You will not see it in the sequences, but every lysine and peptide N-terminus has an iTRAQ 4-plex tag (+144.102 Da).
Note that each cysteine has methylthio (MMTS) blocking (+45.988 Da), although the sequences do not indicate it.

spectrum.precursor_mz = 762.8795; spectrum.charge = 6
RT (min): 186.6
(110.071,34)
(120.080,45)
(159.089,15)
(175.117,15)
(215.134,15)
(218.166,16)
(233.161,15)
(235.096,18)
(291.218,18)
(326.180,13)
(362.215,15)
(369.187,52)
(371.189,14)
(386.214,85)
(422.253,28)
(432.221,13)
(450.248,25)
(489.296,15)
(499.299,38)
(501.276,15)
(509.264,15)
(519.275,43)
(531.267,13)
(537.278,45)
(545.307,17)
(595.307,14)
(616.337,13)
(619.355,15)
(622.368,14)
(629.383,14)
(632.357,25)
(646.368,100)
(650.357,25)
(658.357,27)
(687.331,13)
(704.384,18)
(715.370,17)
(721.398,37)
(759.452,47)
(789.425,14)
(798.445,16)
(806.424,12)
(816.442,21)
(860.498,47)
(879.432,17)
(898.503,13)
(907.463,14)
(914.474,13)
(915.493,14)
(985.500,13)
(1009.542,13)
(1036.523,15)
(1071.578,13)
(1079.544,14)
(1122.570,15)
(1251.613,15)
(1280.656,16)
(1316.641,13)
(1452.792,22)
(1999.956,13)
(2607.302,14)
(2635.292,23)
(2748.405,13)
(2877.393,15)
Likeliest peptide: TGFSLAPPRPFHFETSGDRFGWLENDDGTACLTLFIPGGR, probability 90%
PTMs: only the fixed ones
Formula: C204[13C]3H303N54[15N]O59S2
Precursor mass error: +9.2 ppm
Intensity explained: 63%
Cleavages seen: 17 of 39
From protein: Sulfite reductase [NADPH] hemoprotein beta-component (cysI, B5EQW2)
Location: 319-358
Organism: Acidithiobacillus ferrooxidans
Fragment matches:
(110.071,34) "immonium H"
(120.080,45) "immonium F"
(159.089,15) "immonium W"
(175.117,15) "y1"
(215.134,15) "?"
(218.166,16) "a1"
(233.161,15) "?"
(235.096,18) "?"
(291.218,18) "?"
(326.180,13) "?"
(362.215,15) "?"
(369.187,52) "y4-NH3"
(371.189,14) "?"
(386.214,85) "y4"
(422.253,28) "a3"
(432.221,13) "?"
(450.248,25) "b3"
(489.296,15) "?"
(499.299,38) "y5"
(501.276,15) "?"
(509.264,15) "?"
(519.275,43) "b4-H2O"
(531.267,13) "?"
(537.278,45) "b4"
(545.307,17) "?"
(595.307,14) "?"
(616.337,13) "?"
(619.355,15) "?"
(622.368,14) "a5"
(629.383,14) "?"
(632.357,25) "b5-H2O"
(646.368,100) "y6"
(650.357,25) "b5"
(658.357,27) "b11++"
(687.331,13) "?"
(704.384,18) "?"
(715.370,17) "?"
(721.398,37) "b6"
(759.452,47) "y7"
(789.425,14) "?"
(798.445,16) "?"
(806.424,12) "?"
(816.442,21) "?"
(860.498,47) "y8"
(879.432,17) "?"
(898.503,13) "?"
(907.463,14) "?"
(914.474,13) "?"
(915.493,14) "b8"
(985.500,13) "?"
(1009.542,13) "?"
(1036.523,15) "b18-NH3++"
(1071.578,13) "?"
(1079.544,14) "?"
(1122.570,15) "y10"
(1251.613,15) "?"
(1280.656,16) "?"
(1316.641,13) "?"
(1452.792,22) "b12"
(1999.956,13) "?"
(2607.302,14) "a22"
(2635.292,23) "b22"
(2748.405,13) "b23"
(2877.393,15) "b24"

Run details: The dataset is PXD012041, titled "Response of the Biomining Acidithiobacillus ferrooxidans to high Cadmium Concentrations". The material is from Acidithiobacillus ferrooxidans ATCC 53993. The study asks how the biomining acidophile Acidithiobacillus ferrooxidans ATCC 53993 copes with high cadmium concentrations. Cells grown without cadmium, cells adapted to 100 mM CdSO4 and cells given a 60 min shock in 75 mM CdSO4 were compared by iTRAQ 4-plex quantitative proteomics. The three labelled samples were pooled into one mix, which was injected three times as technical replicates. The sample: strain: ATCC 53993; material: cells; itraq mix: control (114), adapted to 100 mM CdSO4 (115), 60 min shock in 75 mM CdSO4 (116). Cleavage enzyme: trypsin. Mass spectrometer used: TripleTOF 5600.